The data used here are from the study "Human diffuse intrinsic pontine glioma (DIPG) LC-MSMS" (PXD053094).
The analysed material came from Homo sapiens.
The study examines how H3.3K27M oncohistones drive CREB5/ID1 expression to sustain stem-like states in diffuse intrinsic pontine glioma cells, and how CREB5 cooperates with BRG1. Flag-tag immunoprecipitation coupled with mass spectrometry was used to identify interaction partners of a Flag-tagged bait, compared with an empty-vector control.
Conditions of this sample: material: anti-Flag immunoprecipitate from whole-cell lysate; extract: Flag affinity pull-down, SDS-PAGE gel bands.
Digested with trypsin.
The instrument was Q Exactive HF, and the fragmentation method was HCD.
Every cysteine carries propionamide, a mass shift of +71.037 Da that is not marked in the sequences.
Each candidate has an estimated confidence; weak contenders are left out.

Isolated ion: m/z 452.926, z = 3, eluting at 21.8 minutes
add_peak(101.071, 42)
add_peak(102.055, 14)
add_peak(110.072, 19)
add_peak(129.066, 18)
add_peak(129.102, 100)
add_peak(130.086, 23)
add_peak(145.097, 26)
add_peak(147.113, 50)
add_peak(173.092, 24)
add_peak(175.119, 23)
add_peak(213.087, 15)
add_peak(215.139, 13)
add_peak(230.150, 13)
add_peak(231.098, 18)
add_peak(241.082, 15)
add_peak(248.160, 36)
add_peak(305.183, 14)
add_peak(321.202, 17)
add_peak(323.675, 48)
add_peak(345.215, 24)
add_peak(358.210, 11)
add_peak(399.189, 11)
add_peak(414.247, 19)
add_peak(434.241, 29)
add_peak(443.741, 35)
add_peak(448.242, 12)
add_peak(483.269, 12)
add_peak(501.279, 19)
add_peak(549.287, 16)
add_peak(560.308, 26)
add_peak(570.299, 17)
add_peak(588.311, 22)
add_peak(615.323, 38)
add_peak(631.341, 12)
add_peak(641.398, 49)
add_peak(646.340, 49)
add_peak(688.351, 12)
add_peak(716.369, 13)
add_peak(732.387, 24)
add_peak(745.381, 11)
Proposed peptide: RSVASSQPAKPTK (very strong, 99%)
PTMs: none; Molecular formula: C57H101N19O19; Monoisotopic mass: 1355.7521 Da; Matched intensity: 46%; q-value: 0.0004; Species: Homo sapiens; Observed mass: 1355.756 Da
Marked peaks: y1-H2O = 129.10, y1 = 147.11, y6 = 641.40, immonium Q = 101.07, y2 = 248.16, y3 = 345.22, y1-NH3 = 130.09, b6 = 588.31, b5 = 501.28, b4 = 414.25, y6^2 = 321.20, b6-H2O = 570.30, y2-H2O = 230.15, b7 = 716.37, b5-H2O = 483.27